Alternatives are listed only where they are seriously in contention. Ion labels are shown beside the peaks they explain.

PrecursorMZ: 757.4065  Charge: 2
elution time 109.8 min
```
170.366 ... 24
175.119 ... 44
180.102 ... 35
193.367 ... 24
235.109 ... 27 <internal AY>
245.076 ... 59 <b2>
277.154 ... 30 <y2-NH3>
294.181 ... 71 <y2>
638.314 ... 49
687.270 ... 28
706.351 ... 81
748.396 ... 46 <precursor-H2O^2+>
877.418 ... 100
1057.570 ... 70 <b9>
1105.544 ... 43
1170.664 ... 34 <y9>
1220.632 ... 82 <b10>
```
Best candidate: EDVYIRPIAYFK (confidence 90%)
Calculated monoisotopic mass: 1512.7977 Da
Error: +0.5 ppm
Organism: Aquifex aeolicus
Order taken from the database: E1-D2, Y4-A9, F11-K12

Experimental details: Species of origin: Aquifex aeolicus. Sample conditions: strain: VF5; material: cells; medium: SME mineral medium with H2/CO2 and thiosulfate; time: late exponential phase; extract: soluble fraction. Protein cleavage by trypsin. MS instrument: Q Exactive | fragmentation: HCD.